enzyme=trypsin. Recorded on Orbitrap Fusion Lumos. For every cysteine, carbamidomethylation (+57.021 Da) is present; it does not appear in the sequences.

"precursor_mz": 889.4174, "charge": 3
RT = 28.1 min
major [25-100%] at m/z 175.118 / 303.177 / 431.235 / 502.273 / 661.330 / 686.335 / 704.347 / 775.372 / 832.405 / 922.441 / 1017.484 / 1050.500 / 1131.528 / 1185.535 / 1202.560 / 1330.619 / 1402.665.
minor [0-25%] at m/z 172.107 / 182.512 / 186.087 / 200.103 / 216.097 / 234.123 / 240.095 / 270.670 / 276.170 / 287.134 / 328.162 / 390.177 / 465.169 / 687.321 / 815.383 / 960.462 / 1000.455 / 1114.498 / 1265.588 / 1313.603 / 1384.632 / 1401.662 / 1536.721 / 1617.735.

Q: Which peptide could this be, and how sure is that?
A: FKQDAANFQSQAQANGQQW[+15.9949]AQQR 90%

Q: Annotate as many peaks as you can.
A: 172.11 -> internal-QA-28; 175.12 -> y1; 186.09 -> internal-AN; 200.10 -> internal-QA; 216.10 -> internal-QS; 276.17 -> b2; 287.13 -> b5-17^2; 303.18 -> y2; 328.16 -> internal-QAQ; 390.18 -> internal-NFQ; 431.24 -> y3; 502.27 -> y4; 661.33 -> b6; 687.32 -> y5-17; 704.35 -> y5; 775.37 -> b7; 815.38 -> y6-17; 832.41 -> y6; 922.44 -> b8; 960.46 -> y7; 1000.46 -> y8-17; 1017.48 -> y8; 1050.50 -> b9; 1114.50 -> y9-17; 1131.53 -> y9; 1185.54 -> y10-17; 1202.56 -> y10; 1265.59 -> b11; 1313.60 -> y11-17; 1330.62 -> y11; 1384.63 -> y12-17; 1401.66 -> y12